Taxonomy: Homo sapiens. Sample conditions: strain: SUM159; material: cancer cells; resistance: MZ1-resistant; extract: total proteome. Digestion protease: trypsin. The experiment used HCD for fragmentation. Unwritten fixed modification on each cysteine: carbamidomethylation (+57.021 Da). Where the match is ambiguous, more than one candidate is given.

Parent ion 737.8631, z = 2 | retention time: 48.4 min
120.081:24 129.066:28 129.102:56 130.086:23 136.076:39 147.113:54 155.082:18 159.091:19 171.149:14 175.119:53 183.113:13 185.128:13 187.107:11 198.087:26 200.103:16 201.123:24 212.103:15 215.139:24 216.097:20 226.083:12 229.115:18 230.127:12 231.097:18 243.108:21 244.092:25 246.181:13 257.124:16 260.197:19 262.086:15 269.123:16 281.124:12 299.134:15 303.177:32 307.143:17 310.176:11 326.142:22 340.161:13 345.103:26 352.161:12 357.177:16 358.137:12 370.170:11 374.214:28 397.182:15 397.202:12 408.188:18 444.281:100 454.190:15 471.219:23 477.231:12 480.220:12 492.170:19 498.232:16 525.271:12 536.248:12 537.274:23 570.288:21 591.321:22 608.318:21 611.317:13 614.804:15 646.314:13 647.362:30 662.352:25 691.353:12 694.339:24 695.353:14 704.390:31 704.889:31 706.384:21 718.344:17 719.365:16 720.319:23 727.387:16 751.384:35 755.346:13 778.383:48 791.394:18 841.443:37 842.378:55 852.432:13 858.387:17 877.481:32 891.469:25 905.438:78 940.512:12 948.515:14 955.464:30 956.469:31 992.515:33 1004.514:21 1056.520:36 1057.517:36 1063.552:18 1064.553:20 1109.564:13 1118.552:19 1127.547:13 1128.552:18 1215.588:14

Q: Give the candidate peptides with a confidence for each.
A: LDQNVNEAM(+15.99)PSLK (prob. 99%)

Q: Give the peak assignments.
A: y1-H2O at 129.102, y1-NH3 at 130.086, y1 at 147.113, a2 at 201.123, b2 at 229.115, y2 at 260.197, b3 at 357.177, int(DQN) at 358.137, y4 at 444.281, b4-NH3 at 454.190, b4 at 471.219, b5 at 570.288, y5 at 591.321, y11-H2O²⁺ at 614.804, y6 at 662.352, y7 at 791.394, y8-CH4SO at 841.443, y8 at 905.438, y9-CH4SO at 940.512, y9 at 1004.514, y10 at 1118.552